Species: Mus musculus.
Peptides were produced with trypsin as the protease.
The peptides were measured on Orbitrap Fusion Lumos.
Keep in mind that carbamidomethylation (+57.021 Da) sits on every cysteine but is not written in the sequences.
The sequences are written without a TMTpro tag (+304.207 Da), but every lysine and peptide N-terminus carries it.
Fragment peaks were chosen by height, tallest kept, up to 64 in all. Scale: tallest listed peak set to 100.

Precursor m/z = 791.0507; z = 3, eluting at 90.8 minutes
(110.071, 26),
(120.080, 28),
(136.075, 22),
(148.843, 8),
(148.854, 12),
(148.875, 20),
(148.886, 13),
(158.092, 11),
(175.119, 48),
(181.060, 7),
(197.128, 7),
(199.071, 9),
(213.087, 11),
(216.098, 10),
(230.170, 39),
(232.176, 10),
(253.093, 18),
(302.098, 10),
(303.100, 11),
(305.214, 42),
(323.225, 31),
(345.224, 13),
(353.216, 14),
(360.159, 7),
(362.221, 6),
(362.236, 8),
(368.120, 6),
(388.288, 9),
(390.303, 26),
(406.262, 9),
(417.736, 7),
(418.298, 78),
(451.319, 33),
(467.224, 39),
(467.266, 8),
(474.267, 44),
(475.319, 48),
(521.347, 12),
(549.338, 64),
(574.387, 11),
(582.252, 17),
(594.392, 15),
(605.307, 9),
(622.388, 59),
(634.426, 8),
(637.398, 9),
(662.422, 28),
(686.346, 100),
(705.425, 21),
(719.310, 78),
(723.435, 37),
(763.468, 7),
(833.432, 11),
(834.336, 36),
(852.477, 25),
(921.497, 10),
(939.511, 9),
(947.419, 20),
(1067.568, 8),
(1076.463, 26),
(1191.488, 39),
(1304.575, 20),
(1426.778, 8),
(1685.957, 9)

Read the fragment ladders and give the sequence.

Precursor m/z = 791.0507, charge = 3+, neutral mass = 2370.130 Da.

y ladder (C-terminus first), start = water + proton (19.018):
y1 175.119: +156.101 = R
y3 467.224: +292.105 = a gap that may be E + Y (this step gives no order)
y4 582.252: +115.028 = D
y5 719.310: +137.058 = H
y6 834.336: +115.026 = D
y7 947.419: +113.083 = L/I
y8 1076.463: +129.044 = E
y9 1191.488: +115.025 = D
y10 1304.575: +113.087 = L/I
Taking the last y ion from MH+ leaves 1066.56 = an open gap

b ladder from the N-terminus, baseline proton = 1.007:
b1 418.298: +417.291 = L/I with the terminal +304.21
b2 475.319: +57.021 = G
b3 622.388: +147.069 = F
b4 723.435: +101.047 = T
b5 852.477: +129.042 = E
b6 939.511: +87.034 = S
b7 1067.568: +128.057 = Q

Sequence with mass gaps: LGFTESQLDELDHD<292.105>R. L stands for leucine or isoleucine, which have the same mass.

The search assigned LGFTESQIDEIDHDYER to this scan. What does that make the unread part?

YE accounts for the 292.105 gap (calc. 292.106).
Its calculated mass is 2370.130 Da, and the precursor gives 2370.130.

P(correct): 99%
Explained peaks: 175.12: y1+ | 467.22: y3+ | 582.25: y4+ | 719.31: y5+ | 360.16: y5++ | 834.34: y6+ | 947.42: y7+ | 1076.46: y8+ | 1191.49: y9+ | 1304.58: y10+ | 418.30: b1+ | 475.32: b2+ | 622.39: b3+ | 723.44: b4+ | 852.48: b5+ | 939.51: b6+ | 1067.57: b7+ | 158.09: y1-NH3+ | 705.43: b4-H2O+ | 921.50: b6-H2O+ | 390.30: a1+ | 594.39: a3+ | 216.10: int. SQ | 253.09: int. DH | 368.12: int. DHD | 110.07: immonium H | 120.08: immonium F | 136.08: immonium Y | 305.21: whole tag